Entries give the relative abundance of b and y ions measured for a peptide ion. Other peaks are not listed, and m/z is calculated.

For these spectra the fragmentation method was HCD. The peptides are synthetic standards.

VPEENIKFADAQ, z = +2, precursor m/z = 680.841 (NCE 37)
147.076	999	y1
197.128	230	b2
218.114	370	y2
326.171	90	b3
333.140	60	y3
404.178	50	y4
455.214	80	b4
551.246	90	y5
569.257	150	b5
631.307	110	y11^2
679.341	400	y6
682.341	130	b6
792.425	100	y7
810.436	40	b7
906.468	90	y8
957.504	20	b8
1028.541	40	b9
1035.510	120	y9
1143.568	10	b10
1164.553	130	y10
1261.606	30	y11

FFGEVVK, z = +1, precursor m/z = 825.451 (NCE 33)
147.113	260	y1
246.181	400	y2
295.144	549	b2
345.250	420	y3
352.166	410	b3
474.292	100	y4
481.208	999	b4
531.314	340	y5
580.277	509	b5
678.382	160	y6
679.345	90	b6

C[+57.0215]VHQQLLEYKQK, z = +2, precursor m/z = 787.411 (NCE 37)
147.113	140	y1
260.106	60	b2
275.171	360	y2
383.687	30	b6^2
397.165	999	b3
403.266	260	y3
525.224	440	b4
566.330	280	y4
653.282	589	b5
657.862	160	y10^2
695.372	120	y5
714.359	70	b11^2
766.366	490	b6
808.456	100	y6
879.451	300	b7
921.540	110	y7
1008.493	330	b8
1049.599	110	y8
1171.556	110	b9
1177.658	100	y9
1314.716	50	y10

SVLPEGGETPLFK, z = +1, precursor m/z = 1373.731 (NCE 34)
147.113	40	y1
187.108	70	b2
294.181	400	y2
300.192	40	b3
397.245	20	b4
407.265	70	y3
504.318	999	y4
526.287	10	b5
605.366	260	y5
640.330	30	b7
734.408	40	y6
769.373	30	b8
791.430	50	y7
848.451	150	y8
870.420	60	b9
977.494	20	y9
1074.547	380	y10
1080.557	10	b11
1187.631	70	y11

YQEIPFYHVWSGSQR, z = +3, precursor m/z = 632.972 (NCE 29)
175.119	20	y1
292.129	310	b2
390.210	10	y3
421.172	220	b3
447.231	50	y4
478.738	90	y8^2
534.256	140	b4
560.270	90	y9^2
633.804	50	y10^2
682.331	999	y11^2
720.342	350	y6
738.873	130	y12^2
803.394	140	y13^2
819.411	210	y7
867.423	20	y14^2
956.470	150	y8
1119.533	60	y9
1266.601	20	y10
1363.647	60	b10

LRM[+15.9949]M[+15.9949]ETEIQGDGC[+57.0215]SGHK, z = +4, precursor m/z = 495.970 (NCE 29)
147.113	272	y1
270.192	130	b2
282.635	195	b4^2
323.142	493	y6^2
341.193	117	y3
347.157	324	b5^2
353.494	104	y10^3
380.656	208	y7^2
397.680	272	b6^2
409.167	441	y8^2
417.228	143	b3
428.225	402	y4
462.202	285	b7^2
473.196	454	y9^2
518.744	91	b8^2
529.738	415	y10^2
564.263	169	b4
571.229	52	y15^3
588.256	104	y5
594.259	195	y11^2
645.277	558	y6
693.306	285	b5
760.304	182	y7
794.354	117	b6
817.326	999	y8
923.396	467	b7
945.384	143	y9
1036.480	65	b8

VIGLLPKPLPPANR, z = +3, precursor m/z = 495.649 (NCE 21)
213.160	130	b2
270.181	20	b3
277.656	80	y5^2
382.724	10	y7^2
383.265	40	b4
457.252	60	y4
466.321	10	b9^2
495.298	260	y9^2
551.840	80	y10^2
554.305	60	y5
608.382	30	y11^2
636.893	999	y12^2
693.435	80	y13^2
764.441	60	y7
931.634	30	b9

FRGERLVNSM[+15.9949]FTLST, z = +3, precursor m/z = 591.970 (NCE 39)
120.066	999	y1
207.098	602	y2
304.177	115	b2
323.675	115	b5^2
421.229	269	y4
429.751	128	b7^2
486.772	282	b8^2
490.241	115	b4
530.288	704	b9^2
603.806	743	b10^2
646.342	77	b5
677.340	179	b11^2
727.864	243	b12^2
784.406	38	b13^2
813.917	38	y14^2
858.494	38	b7
1059.569	64	b9

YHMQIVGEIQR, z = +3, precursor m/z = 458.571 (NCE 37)
175.119	300	y1
208.634	10	y3^2
280.618	20	b4^2
301.130	649	b2
303.178	120	y2
416.262	290	y3
432.170	430	b3
545.304	80	y4
560.229	430	b4
602.326	999	y5
673.313	120	b5
701.394	160	y6

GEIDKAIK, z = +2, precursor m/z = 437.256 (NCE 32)
147.113	619	y1
187.071	629	b2
260.197	210	y2
300.155	80	b3
331.234	380	y3
344.224	320	y6^2
459.329	430	y4
543.277	90	b5
574.356	999	y5
614.314	340	b6
687.440	869	y6